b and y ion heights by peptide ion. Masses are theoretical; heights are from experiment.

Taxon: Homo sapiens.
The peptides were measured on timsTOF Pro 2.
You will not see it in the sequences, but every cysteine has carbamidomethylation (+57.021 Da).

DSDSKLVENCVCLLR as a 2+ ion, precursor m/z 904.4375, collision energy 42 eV
288.20 75 y2
401.29 35 y3
405.13 37 b4
533.22 61 b5
561.32 83 y4
646.30 91 b6
745.37 28 b7
820.42 13 y6
874.42 69 b8
934.46 51 y7
988.46 58 b9
1063.50 100 y8
1162.57 65 y9
1275.65 71 y10
1403.75 30 y11
1633.76 12 b14

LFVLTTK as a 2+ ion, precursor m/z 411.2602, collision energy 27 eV
248.16 60 y2
261.16 89 b2
349.21 74 y3
360.23 47 b3
462.29 100 y4
561.36 99 y5
708.43 47 y6

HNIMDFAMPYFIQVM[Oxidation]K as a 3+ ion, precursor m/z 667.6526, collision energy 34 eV
252.11 8 b2
294.15 19 y2
365.19 28 b3
393.22 22 y3
415.19 24 b7++
496.23 14 b4
521.28 65 y4
521.28 100 y8++
586.80 4 y9++
610.77 39 b10++
611.26 44 b5
634.36 17 y5
758.33 28 b6
781.43 16 y6
829.37 62 b7
944.49 14 y7
960.41 20 b8
1041.54 33 y8
1220.52 4 b10
1367.59 16 b11

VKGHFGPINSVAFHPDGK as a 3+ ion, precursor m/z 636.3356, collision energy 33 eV
285.19 91 b3
350.67 43 y6++
362.20 42 b7++
386.19 62 y7++
416.21 50 y4
418.74 48 b8++
422.25 10 b4
435.73 21 y8++
475.76 100 b9++
479.24 36 y9++
519.28 25 b10++
536.26 37 y10++
553.27 27 y5
569.32 9 b5
626.34 40 b6
641.33 9 y12++
700.34 97 y6
723.39 9 b7
743.38 21 y14++
771.38 83 y7
836.48 23 b8
840.42 50 y16++
852.44 21 b16++
870.45 53 y8
950.52 58 b9
957.48 26 y9
1037.55 22 b10
1071.52 11 y10
1184.61 10 y11
1354.73 33 b13

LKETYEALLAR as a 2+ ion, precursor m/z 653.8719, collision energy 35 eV
242.19 55 b2
359.24 97 y3
371.23 57 b3
472.28 49 b4
543.36 100 y5
672.40 54 y6
835.47 56 y7
936.51 61 y8
948.50 10 b8
1061.59 54 b9
1065.56 91 y9

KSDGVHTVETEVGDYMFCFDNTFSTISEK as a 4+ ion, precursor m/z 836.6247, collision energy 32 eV
363.18 64 b7++
363.19 51 y3
476.27 59 y4
477.24 57 b9++
487.25 22 b5
513.76 100 y9++
527.76 24 b10++
577.32 43 y5
592.28 96 b11++
624.31 25 b6
641.82 37 b12++
644.81 44 y11++
664.35 46 y6
670.33 38 b13++
724.82 46 y12++
727.84 23 b14++
798.36 22 y13++
809.37 42 b15++
811.42 19 y7
874.89 31 b16++
912.47 47 y8
945.41 18 y15++
948.43 50 b17++
953.47 48 b9
1026.51 20 y9
1028.44 32 b18++
1141.54 21 y10
1216.51 9 b21++
1267.04 29 b22++
1288.61 33 y11
1384.09 22 b24++
1448.64 21 y12

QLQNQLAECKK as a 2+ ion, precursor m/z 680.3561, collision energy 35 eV
370.21 80 b3
435.24 19 y3
564.28 56 y4
612.31 17 b5
635.32 58 y5
748.40 86 y6
876.46 17 y7
990.50 100 y8
1118.56 42 y9
1231.65 34 y10

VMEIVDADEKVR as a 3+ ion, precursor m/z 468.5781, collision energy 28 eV
175.12 13 y1
231.12 23 b2
359.20 30 y6++
402.28 11 y3
416.71 100 y7++
466.25 20 y8++
473.24 38 b4
531.32 40 y4
587.31 22 y10++
646.35 30 y5
717.39 17 y6
832.42 26 y7
931.48 22 y8
1044.57 11 y9
1173.61 15 y10

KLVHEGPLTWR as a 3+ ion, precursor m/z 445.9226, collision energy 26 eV
239.66 83 b4++
336.70 95 y5++
361.20 14 y2
462.25 89 y3
478.31 38 b4
498.26 100 y8++
547.79 85 y9++
575.33 31 y4
607.36 12 b5
672.38 31 y5
729.40 32 y6
858.45 25 y7

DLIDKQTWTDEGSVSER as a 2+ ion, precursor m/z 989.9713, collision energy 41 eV
391.19 47 y3
634.32 42 y6
713.38 100 b6
763.36 55 y7
979.43 18 y9
1165.51 80 y10
1216.58 18 b10
1266.56 51 y11
1394.62 73 y12

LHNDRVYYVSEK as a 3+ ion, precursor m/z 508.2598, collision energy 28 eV
363.19 75 y3
449.73 100 b7++
462.26 68 y4
522.28 48 y8++
531.26 81 b8++
579.79 14 y9++
625.32 32 y5
636.81 86 y10++
705.34 17 y11++
1061.52 68 b8

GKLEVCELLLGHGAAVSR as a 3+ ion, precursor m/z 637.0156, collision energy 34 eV
299.21 34 b3
349.19 30 y7++
361.22 6 y3
432.26 29 y4
434.24 82 y9++
465.24 15 b8++
503.29 28 y5
527.32 43 b5
547.33 25 y11++
560.32 100 y6
675.37 12 b12++
687.35 12 b6
691.86 48 y13++
697.37 46 y7
741.40 51 y14++
754.40 42 y8
805.92 16 y15++
816.39 13 b7
862.46 65 y16++
867.48 36 y9
929.48 6 b8
980.56 25 y10
1042.56 28 b9
1093.65 16 y11
1212.67 15 b11
1222.69 7 y12
1382.72 14 y13

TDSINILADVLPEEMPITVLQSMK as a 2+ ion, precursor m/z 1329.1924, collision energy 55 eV
493.24 23 y4
531.24 26 b5
606.33 15 y5
644.32 58 b6
757.41 39 b7
806.44 31 y7
828.45 61 b8
943.47 10 b9
1016.58 81 y9
1042.54 61 b10
1147.62 56 y10
1155.63 100 b11
1502.76 54 y13
1510.76 12 b14
1615.84 54 y14
1641.80 53 b15

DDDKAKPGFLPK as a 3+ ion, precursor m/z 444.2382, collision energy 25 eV
357.25 61 y3
429.27 61 y8++
474.18 80 b4
487.73 65 b9++
493.31 45 y9++
550.83 100 y10++
561.34 15 y5
658.39 70 y6
673.32 67 b6
786.49 15 y7
857.52 36 y8